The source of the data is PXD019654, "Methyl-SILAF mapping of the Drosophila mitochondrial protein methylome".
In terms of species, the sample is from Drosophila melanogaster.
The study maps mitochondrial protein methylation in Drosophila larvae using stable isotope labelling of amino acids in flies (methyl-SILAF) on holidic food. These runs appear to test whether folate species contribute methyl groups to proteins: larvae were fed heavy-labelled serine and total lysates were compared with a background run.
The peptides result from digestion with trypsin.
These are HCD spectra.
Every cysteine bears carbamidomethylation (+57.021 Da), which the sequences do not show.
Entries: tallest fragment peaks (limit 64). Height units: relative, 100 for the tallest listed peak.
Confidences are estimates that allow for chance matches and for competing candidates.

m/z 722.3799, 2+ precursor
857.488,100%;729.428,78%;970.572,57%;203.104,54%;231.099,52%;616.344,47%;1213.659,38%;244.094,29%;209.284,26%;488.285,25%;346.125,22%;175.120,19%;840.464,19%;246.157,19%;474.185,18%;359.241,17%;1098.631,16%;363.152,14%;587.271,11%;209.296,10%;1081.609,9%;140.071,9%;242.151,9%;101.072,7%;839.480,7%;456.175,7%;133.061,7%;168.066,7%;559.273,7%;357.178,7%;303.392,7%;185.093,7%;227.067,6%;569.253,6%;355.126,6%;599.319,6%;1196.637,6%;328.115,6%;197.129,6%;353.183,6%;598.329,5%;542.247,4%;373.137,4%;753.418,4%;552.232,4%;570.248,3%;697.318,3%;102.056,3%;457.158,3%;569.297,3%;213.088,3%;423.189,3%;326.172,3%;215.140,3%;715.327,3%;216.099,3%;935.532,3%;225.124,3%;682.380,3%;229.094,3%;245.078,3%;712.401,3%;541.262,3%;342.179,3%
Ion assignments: imm(Q) (101.072), imm(E) (102.056), y1 (175.120), a2 (203.104), b2-H2O (213.088), internal DQ-CO (216.099), internal ED-H2O (227.067), b2 (231.099), internal QL (242.151), internal DQ (244.094), internal ED (245.078), y2 (246.157), b3-H2O (328.115), b3 (346.125), internal EDQ-H2O (355.126), internal DQL (357.178), y3 (359.241), internal EDQ (373.137), b4-H2O (456.175), b4-NH3 (457.158), b4 (474.185), y4 (488.285), a5 (559.273), b5-H2O (569.253), b5-NH3 (570.248), b5 (587.271), y5-H2O (598.329), y5-NH3 (599.319), y5 (616.344), b6-H2O (697.318), y6-NH3 (712.401), b6 (715.327), y6 (729.428), y7-H2O (839.480), y7-NH3 (840.464), y7 (857.488), y8 (970.572), y9-NH3 (1081.609), y9 (1098.631), y10-NH3 (1196.637), y10 (1213.659)
Proposed sequence: TEDQLQLQELAR
Assignment confidence: confident, 99%
Modified residues: none
Elemental formula: C60H102N18O23
Calculated mass: 1442.7365 Da
Bond coverage: 10 of 11
Termini: one end was not made by the enzyme
Stretches of unproven order: T1-E2